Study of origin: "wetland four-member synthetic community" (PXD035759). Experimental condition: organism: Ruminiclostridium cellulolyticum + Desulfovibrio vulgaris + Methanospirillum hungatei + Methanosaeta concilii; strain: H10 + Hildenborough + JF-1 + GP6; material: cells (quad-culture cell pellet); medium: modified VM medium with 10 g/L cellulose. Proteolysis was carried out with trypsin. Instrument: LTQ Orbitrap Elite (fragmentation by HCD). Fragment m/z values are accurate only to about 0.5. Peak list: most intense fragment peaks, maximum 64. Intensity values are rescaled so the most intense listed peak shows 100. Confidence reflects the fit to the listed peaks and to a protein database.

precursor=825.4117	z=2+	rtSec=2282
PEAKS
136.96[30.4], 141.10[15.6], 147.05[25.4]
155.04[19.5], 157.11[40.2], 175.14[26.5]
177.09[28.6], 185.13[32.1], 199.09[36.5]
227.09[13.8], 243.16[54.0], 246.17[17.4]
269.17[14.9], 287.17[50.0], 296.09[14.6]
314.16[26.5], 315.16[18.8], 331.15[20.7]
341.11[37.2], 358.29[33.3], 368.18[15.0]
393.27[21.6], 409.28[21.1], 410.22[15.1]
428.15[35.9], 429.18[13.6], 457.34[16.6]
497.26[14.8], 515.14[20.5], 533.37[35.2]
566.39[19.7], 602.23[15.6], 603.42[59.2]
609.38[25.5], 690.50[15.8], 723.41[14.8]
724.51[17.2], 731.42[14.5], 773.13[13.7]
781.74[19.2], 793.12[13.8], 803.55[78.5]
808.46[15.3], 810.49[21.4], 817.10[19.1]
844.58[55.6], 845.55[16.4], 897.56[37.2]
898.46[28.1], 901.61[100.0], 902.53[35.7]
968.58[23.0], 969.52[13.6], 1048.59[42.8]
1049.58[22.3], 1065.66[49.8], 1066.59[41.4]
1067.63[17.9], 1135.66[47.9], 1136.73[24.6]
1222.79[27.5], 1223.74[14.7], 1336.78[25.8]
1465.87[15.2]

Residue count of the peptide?
Length: 16 residues.

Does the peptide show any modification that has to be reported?
No, there is none to report.

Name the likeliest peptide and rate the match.
SPENSSFGPGSPLFVK
Estimated probability: 99%

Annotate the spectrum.
901.61 y9, 603.42 y5, 844.58 y8, 1135.66 y11, 1048.59 y10, 157.11 a2, 428.15 b4, 902.53 y9 iso1, 185.13 b2, 1222.79 y12, 314.16 b3, 1336.78 y13, 147.05 y1, 1136.73 y11 iso1, 1049.58 y10 iso1, 393.27 y3, 515.14 b5, 246.17 y2, 724.51 y14-H2O^2, 845.55 y8 iso1, 690.50 y6, 602.23 b6, 1465.87 y14, 497.26 b5-H2O, 1223.74 y12 iso1, 296.09 b3-H2O, 731.42 b7-H2O, 429.18 b4 iso1

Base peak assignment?
m/z 901.61 is due to y9, that is, the last 9 residues (GPGSPLFVK), charge 1+.

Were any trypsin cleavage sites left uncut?
Missed cleavages: none.